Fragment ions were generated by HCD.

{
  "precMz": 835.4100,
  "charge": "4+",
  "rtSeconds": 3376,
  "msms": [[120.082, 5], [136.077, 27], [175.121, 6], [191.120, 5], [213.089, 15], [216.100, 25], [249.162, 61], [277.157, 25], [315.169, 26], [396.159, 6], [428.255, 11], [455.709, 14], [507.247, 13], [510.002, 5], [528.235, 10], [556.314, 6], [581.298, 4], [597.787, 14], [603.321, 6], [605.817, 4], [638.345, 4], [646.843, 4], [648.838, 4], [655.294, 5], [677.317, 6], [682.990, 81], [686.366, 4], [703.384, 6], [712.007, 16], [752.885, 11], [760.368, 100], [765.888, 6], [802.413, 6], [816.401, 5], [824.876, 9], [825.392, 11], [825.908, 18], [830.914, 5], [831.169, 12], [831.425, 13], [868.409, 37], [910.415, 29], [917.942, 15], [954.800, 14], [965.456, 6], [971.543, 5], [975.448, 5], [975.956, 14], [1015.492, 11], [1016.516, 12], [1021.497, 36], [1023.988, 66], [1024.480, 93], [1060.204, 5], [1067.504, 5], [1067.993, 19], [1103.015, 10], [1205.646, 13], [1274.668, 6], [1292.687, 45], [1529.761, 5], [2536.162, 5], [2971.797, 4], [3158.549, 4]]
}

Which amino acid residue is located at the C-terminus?
Residue: arginine (R).

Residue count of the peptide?
29 residues.

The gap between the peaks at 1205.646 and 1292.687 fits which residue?
A gap of 87.041 fits serine (S), residue mass 87.032.

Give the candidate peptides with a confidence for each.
{"YISLPHFLYASPDVSEPIDGLNPNEEEHR": "high"}

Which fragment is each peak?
[(120.082, "immonium F"), (136.077, "immonium Y"), (175.121, "y1"), (213.089, "internal PD"), (249.162, "a2"), (277.157, "b2"), (455.709, "y7^2"), (507.247, "y13^3"), (528.235, "internal PDVSE"), (556.314, "b5-H2O"), (597.787, "y10^2"), (603.321, "b10^2"), (646.843, "b11^2"), (655.294, "y11^2"), (682.990, "y18^3"), (686.366, "b12-H2O^2"), (712.007, "y19^3"), (752.885, "b13^2"), (760.368, "y13^2"), (802.413, "b14^2"), (824.876, "y14^2"), (830.914, "p-H2O^4"), (831.169, "p-NH3^4"), (831.425, "p-NH3^4 M+1"), (868.409, "y15^2"), (910.415, "y7"), (917.942, "y16^2"), (954.800, "y25^3"), (971.543, "b8"), (975.448, "y17^2"), (1021.497, "y27^3"), (1023.988, "y18^2"), (1067.504, "y19^2"), (1103.015, "y20^2"), (1205.646, "b10"), (1274.668, "b11-H2O"), (1292.687, "b11"), (3158.549, "y28-NH3")]

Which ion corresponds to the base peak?
m/z 760.368 = y13^2; the last 13 residues (PIDGLNPNEEEHR), charge 2+.

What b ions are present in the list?
b2, b8, b10, b11, b13 and b14.

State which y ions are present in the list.
y1, y7, y10, y11, y13, y14, y15, y16, y17, y18, y19, y20, y25 and y27.